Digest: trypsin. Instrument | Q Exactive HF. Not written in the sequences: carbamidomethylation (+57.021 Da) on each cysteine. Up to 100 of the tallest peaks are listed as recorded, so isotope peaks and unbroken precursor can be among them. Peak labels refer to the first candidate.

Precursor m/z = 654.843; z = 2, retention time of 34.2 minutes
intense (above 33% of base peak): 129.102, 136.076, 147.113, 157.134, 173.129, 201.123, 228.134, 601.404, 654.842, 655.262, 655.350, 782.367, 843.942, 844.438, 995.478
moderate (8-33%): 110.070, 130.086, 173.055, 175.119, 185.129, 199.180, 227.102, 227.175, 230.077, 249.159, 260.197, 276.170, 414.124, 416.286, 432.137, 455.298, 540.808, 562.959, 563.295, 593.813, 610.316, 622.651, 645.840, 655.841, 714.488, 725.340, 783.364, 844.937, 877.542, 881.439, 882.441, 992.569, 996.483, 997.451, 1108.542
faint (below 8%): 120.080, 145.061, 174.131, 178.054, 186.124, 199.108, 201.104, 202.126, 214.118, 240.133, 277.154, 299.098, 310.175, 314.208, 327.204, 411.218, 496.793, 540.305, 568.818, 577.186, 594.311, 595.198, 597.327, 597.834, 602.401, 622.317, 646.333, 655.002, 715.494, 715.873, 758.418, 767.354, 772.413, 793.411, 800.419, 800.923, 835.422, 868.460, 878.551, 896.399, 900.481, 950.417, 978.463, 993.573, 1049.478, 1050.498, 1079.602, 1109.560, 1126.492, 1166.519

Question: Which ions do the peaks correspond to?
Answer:
147.113,y1 +K
260.197,y2 +L
416.286,y4 +GV
601.404,y6 +GK
714.488,y7 +L
877.542,y8 +Y
992.569,y9 +D
496.793,y9^2
1079.602,y10 +S
540.305,y10^2
568.818,y11^2 +G
597.327,y12^2 +G
173.055,b2 +DG
230.077,b3 +G
432.137,b5 +SD
595.198,b6 +Y
950.417,b10
1049.478,b11 +V
129.102,y1-H2O
130.086,y1-NH3
299.098,b4-H2O
414.124,b5-H2O
577.186,b6-H2O
145.061,a2
645.840,prec-H2O^2
646.333,prec-NH3^2
654.842,prec^2
136.076,Y immonium
597.834,y12^2 isotope
715.494,y7 isotope
878.551,y8 isotope
993.573,y9 isotope

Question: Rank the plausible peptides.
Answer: DGGSDYLGKGVLK [99%]

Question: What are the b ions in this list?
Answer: b2, b3, b5, b6, b10 and b11.